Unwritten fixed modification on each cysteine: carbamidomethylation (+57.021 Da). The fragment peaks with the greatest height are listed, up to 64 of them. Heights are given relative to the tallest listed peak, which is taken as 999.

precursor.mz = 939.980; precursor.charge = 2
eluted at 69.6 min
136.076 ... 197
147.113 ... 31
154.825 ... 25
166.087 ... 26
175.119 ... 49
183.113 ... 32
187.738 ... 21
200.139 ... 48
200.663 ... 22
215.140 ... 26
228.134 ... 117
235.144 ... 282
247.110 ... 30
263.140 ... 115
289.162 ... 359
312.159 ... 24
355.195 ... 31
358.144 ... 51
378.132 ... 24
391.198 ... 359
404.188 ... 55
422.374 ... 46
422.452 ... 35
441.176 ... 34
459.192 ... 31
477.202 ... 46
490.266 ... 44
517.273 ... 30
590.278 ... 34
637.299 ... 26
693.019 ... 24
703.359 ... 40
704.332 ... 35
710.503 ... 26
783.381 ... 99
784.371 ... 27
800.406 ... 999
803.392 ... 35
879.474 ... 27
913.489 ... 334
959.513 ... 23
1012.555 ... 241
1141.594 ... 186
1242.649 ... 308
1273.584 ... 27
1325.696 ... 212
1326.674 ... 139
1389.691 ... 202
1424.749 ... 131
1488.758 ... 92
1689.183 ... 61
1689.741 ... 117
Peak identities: 175.119: y1, 289.162: y2, 404.188: y3, 517.273: y4, 703.359: y5, 800.406: y6, 913.489: y7, 1012.555: y8, 1141.594: y9, 1242.649: y10, 1389.691: y11, 1488.758: y12, 263.140: b2, 391.198: b3, 490.266: b4, 637.299: b5, 783.381: y6-NH3, 1424.749: y12-CH4SO, 803.392: b7-CH4SO, 235.144: a2, 200.139: int. VQ-CO, 228.134: int. VQ, 247.110: int. VM[Oxidation], 378.132: int. M[Oxidation]TE, 477.202: int. VM[Oxidation]TE, 136.076: imm(Y)
Best candidate: YVQVM[Oxidation]TEVLPWLDNR - firm, 99%
Monoisotopic mass: 1877.9346 Da
Matched intensity: 79%
Backbone bonds with an ion: 13 of 14
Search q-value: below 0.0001
Residues whose order the peaks leave open: Y1-V2

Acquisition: Derived from Drosophila melanogaster. Conditions of this sample: material: flight muscle. The proteins underwent trypsin digestion. MS instrument: Q Exactive HF | fragmentation: HCD.